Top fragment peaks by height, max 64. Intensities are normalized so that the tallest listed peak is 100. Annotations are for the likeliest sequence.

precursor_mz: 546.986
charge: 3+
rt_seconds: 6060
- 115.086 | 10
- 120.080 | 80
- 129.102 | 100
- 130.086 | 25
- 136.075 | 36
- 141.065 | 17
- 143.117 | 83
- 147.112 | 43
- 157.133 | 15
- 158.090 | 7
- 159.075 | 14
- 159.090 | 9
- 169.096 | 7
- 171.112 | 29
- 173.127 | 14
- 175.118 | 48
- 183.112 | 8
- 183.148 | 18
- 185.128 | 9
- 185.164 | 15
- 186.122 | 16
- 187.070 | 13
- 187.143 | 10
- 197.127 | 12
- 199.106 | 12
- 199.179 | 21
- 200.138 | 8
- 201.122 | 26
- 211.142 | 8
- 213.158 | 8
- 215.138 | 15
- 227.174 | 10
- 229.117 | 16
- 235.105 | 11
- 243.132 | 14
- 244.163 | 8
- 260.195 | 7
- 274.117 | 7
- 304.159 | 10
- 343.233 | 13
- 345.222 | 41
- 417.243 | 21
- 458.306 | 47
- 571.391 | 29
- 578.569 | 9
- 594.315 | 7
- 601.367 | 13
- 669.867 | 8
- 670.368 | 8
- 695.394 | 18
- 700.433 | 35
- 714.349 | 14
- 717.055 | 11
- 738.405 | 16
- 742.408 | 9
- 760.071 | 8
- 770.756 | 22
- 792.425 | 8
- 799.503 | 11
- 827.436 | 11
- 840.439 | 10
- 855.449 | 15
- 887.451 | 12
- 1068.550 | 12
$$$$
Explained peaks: 158.090 (y1-NH3), 169.096 (b2-NH3), 175.118 (y1), 186.122 (b2), 345.222 (y3), 458.306 (y4), 571.391 (y5), 700.433 (y6), 799.503 (y7), 840.439 (b8), 1068.550 (b10)
Assignment: GKLPIN(+0.98)SEVEILGIR [weak, 45%] or GKLPLN(+0.98)SEVEILGIR [weak, 45%]

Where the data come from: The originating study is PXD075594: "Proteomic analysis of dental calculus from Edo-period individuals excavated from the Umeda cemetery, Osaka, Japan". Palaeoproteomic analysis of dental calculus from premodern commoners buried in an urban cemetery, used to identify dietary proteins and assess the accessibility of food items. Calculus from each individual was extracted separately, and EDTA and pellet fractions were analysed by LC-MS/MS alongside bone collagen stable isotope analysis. Experimental condition: organism: Homo sapiens; material: dental calculus (archaeological). Digestion of the proteins employed trypsin. Run on Q Exactive Plus, fragmented with HCD.